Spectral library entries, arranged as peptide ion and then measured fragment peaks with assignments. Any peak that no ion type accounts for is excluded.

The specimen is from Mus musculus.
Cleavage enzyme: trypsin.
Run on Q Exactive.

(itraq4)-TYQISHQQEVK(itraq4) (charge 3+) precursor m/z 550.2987
101.071,7 <imm(Q)>
110.071,54 <imm(H)>
136.076,7 <imm(Y)>
145.108,20 <cleaved tag>
218.162,8 <a1>
225.098,8 <int(SH)>
246.157,13 <b1>
291.215,100 <y1>
379.220,6 <y5-H2O++>
390.283,23 <y2>
409.219,7 <b2>
456.754,6 <y6++>
501.315,10 <y3-H2O>
501.761,6 <b7++>
509.286,9 <a3>
519.326,13 <y3>
537.279,39 <b3>
544.626,6 <p-NH3+++>
630.359,15 <y4-NH3>
647.385,11 <y4>
650.363,15 <b4>
719.385,19 <b5-H2O>
737.395,15 <b5>
758.417,14 <y5-NH3>
775.443,9 <y5>
Confidence in the match: secure

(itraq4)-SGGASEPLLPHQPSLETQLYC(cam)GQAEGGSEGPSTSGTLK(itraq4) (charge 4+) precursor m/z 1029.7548
136.076,30 <imm(Y)>
145.109,18 <cleaved tag>
235.119,27 <int(PH)>
291.214,63 <y1>
346.118,23 <int(C(cam)GQ)>
346.184,14 <b3>
363.178,26 <int(PHQ)>
404.298,39 <y2>
417.221,28 <b4>
504.253,22 <b5>
505.347,14 <y3>
562.368,31 <y4>
605.300,13 <a6>
615.285,22 <b6-H2O>
633.296,100 <b6>
649.400,48 <y5>
656.326,13 <int(PSLETQ)>
659.847,22 <b12++>
730.349,18 <b7>
750.446,20 <y6>
815.437,16 <a8>
837.481,14 <y7>
843.433,78 <b8>
872.952,22 <b16++>
914.471,16 <b17-H2O++>
934.533,33 <y8>
956.517,80 <b9>
987.506,21 <b18++>
991.555,46 <y9>
1207.634,13 <y11>
1318.689,20 <b12>
1321.670,15 <y13>
Confidence in the match: secure

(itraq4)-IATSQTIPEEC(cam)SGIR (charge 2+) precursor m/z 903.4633
145.108,53 <cleaved tag>
175.119,74 <y1>
216.097,11 <int(SQ)>
227.103,16 <int(PE)>
230.198,18 <a1>
258.193,27 <b1>
329.230,23 <b2>
356.145,17 <int(PEE)>
412.268,29 <b3-H2O>
430.280,20 <b3>
499.301,18 <b4-H2O>
592.288,27 <y5>
627.360,14 <b5-H2O>
645.368,20 <b5>
721.331,22 <y6>
728.405,32 <b6-H2O>
746.416,15 <b6>
930.403,14 <y8-NH3>
947.424,100 <y8>
1060.510,20 <y9>
1161.556,25 <y10>
1272.586,12 <y11-NH3>
1289.607,11 <y11>
1376.645,20 <y12>
1477.695,13 <y13>
1548.735,16 <y14>
1549.734,19 <y14 isotope>
Confidence in the match: secure

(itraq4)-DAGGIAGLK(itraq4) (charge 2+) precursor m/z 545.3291
145.108,32 <cleaved tag>
260.136,56 <b1>
291.214,100 <y1>
303.178,8 <a2>
331.173,11 <b2>
388.195,17 <b3>
404.298,26 <y2>
445.216,79 <b4>
461.320,69 <y3>
530.306,33 <a5>
532.358,85 <y4>
536.324,12 <p-H2O++>
558.300,38 <b5>
629.337,25 <b6>
645.442,13 <y5>
686.360,23 <b7>
702.463,19 <y6>
759.485,35 <y7>
799.445,7 <b8>
830.523,54 <y8>
Confidence in the match: secure